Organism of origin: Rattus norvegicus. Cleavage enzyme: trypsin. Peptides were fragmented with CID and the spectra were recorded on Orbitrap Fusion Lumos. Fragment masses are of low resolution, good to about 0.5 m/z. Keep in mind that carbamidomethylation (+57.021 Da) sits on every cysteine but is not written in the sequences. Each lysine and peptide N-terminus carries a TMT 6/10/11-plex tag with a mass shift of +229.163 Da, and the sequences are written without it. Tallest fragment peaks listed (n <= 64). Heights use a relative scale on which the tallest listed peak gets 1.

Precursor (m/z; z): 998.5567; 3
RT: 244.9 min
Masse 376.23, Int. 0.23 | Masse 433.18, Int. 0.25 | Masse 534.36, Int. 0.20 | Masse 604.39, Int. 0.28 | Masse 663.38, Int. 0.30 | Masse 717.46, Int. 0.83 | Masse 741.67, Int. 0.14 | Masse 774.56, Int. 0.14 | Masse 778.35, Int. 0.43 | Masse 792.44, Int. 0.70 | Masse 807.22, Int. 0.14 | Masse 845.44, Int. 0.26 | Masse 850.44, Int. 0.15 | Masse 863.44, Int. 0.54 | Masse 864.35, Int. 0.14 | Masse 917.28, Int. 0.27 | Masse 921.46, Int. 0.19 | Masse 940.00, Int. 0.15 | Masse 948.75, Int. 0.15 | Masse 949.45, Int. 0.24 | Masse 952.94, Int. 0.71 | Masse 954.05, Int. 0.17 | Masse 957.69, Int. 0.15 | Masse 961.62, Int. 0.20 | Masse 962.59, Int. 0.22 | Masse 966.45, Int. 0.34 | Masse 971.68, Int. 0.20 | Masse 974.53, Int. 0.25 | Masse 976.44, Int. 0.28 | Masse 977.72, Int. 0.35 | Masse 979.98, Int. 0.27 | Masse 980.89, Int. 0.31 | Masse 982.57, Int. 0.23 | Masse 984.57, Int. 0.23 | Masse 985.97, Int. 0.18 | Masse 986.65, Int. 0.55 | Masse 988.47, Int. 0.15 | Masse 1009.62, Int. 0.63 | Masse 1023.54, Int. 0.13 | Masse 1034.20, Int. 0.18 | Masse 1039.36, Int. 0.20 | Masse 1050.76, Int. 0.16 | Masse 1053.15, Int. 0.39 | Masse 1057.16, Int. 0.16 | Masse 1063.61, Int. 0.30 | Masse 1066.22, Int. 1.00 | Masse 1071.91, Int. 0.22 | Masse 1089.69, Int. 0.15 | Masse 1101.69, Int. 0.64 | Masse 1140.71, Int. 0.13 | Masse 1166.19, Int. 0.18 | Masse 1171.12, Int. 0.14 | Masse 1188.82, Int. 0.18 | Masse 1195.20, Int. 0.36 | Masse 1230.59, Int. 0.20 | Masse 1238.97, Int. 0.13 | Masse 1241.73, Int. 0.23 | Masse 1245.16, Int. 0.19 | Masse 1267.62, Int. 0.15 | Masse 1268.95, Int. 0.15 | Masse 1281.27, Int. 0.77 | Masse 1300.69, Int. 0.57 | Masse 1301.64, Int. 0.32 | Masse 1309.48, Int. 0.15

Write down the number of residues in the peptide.
It has 24 residues.

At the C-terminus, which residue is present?
Lysine, written K.

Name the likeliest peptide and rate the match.
  NLFLPAVSGLSQVDYALIAEETGK	99%

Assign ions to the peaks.
376.23 is y(1), 433.18 is y(2), 534.36 is y(3), 604.39 is b(3), 663.38 is y(4), 717.46 is b(4), 778.35 is b(13)^2, 792.44 is y(5), 845.44 is y(6)-H2O, 863.44 is y(6), 864.35 is y(6) 13C, 952.94 is b(16)^2, 976.44 is y(7), 984.57 is b(7), 1009.62 is b(17)^2, 1057.16 is b(18)-H2O^2, 1066.22 is b(18)^2, 1089.69 is y(8), 1101.69 is b(19)^2, 1166.19 is b(20)^2, 1230.59 is b(21)^2, 1241.73 is b(10), 1281.27 is b(22)^2, 1300.69 is b(23)-H2O^2